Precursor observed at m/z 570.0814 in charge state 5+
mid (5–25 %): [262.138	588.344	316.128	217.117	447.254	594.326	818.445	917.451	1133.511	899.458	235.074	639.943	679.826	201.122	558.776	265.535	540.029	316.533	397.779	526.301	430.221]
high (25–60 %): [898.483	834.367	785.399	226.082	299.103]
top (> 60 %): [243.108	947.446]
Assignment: SM[Oxidation]GGKEDLIWELLNQAQEH[Carbamidomethyl]FGKDK [very low]; else SM[Oxidation]GGKEDLIWELLNQAQE[Carbamidomethyl]HFGKDK [very low]
Too few site-determining ions to place the modification firmly.
Marked peaks (first sequence): y2 (262.14), y4 (447.25), y5 (594.33), y7 (917.45), y9^2 (558.78), y11^2 (679.83), b2 (235.07), b8 (834.37), b9 (947.45), b10 (1133.51), y4-NH3 (430.22)

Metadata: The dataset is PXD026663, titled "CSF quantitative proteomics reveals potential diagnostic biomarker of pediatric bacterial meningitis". The sample was prepared from Homo sapiens. Sample conditions: material: cerebrospinal fluid. Enzyme: trypsin. MS used: Q Exactive. Multiply charged fragments may be listed at their singly charged m/z, since the data were charge-deconvoluted.